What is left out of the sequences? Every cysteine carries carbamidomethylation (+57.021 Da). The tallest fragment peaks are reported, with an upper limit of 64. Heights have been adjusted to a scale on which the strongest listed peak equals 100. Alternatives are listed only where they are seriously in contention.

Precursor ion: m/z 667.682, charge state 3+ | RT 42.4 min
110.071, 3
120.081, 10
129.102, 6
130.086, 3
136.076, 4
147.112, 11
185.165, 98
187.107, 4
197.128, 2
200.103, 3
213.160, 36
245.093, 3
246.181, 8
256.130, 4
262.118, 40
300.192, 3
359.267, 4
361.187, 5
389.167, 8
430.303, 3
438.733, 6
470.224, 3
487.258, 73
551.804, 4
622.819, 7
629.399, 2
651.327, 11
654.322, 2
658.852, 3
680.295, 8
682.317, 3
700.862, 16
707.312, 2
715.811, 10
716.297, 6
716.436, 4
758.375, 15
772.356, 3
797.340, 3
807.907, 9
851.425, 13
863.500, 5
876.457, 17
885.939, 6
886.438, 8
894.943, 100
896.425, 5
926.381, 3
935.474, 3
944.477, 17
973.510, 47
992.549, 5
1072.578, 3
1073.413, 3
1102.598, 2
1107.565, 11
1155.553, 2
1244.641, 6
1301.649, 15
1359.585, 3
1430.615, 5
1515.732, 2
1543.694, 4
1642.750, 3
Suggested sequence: IVSSVDVGHDEFSAQALVK
Posterior probability: 0.99
Elemental formula: C88H141N23O30
Explained intensity: 64%
Bonds covered: 17 of 18
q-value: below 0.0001
Precursor neutral mass: 2000.024 Da
Residues the ladder does not order: A14-Q15
Peak identities: {"y1": 147.112, "y2": 246.181, "y3": 359.267, "y4": 430.303, "y6": 629.399, "y7": 716.436, "y8": 863.500, "y9": 992.549, "y10": 1107.565, "y11 2+": 622.819, "y12": 1301.649, "y12 2+": 651.327, "y13 2+": 700.862, "y14": 1515.732, "y14 2+": 758.375, "y15 2+": 807.907, "y16 2+": 851.425, "y17 2+": 894.943, "y18 2+": 944.477, "b2": 213.160, "b3": 300.192, "y1-H2O": 129.102, "y1-NH3": 130.086, "y17-H2O 2+": 885.939, "y18-H2O 2+": 935.474, "b9-H2O": 876.457, "b9-H2O 2+": 438.733, "a2": 185.165, "internal VS": 187.107, "internal AQ": 200.103, "internal SSVD": 389.167, "Imm-H": 110.071, "Imm-F": 120.081, "y17-H2O 2+ isotope": 886.438}

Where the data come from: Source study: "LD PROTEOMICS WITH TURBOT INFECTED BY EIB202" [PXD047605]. Taxonomy: Scophthalmus maximus. Conditions of this sample: material: liver lipid droplets; time: 48 hours post-injection; treatment: PBS injection (control). The peptides come from proteins digested with trypsin. How were the spectra acquired? On Q Exactive HF, using HCD.